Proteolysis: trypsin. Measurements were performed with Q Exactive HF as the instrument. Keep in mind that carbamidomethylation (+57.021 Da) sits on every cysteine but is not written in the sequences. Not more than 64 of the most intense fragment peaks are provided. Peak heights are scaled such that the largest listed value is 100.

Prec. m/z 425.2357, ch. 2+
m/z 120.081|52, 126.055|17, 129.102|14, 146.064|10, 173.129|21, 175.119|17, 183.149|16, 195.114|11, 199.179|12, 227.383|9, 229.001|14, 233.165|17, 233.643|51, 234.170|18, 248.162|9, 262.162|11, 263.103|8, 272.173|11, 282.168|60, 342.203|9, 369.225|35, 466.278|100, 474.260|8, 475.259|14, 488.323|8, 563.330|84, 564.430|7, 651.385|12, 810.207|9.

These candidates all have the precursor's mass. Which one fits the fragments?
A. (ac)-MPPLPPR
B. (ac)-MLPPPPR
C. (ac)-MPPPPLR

Option B. Series b and y, matched ions: 3 for A, 7 for B and 1 for C.

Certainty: 0.99
Matched peaks: {"146.06": "a(1)", "175.12": "y(1)", "195.11": "PP internal", "233.64": "y(4)²⁺", "272.17": "y(2)", "282.17": "y(5)²⁺", "369.23": "y(3)", "466.28": "y(4)", "563.33": "y(5)"}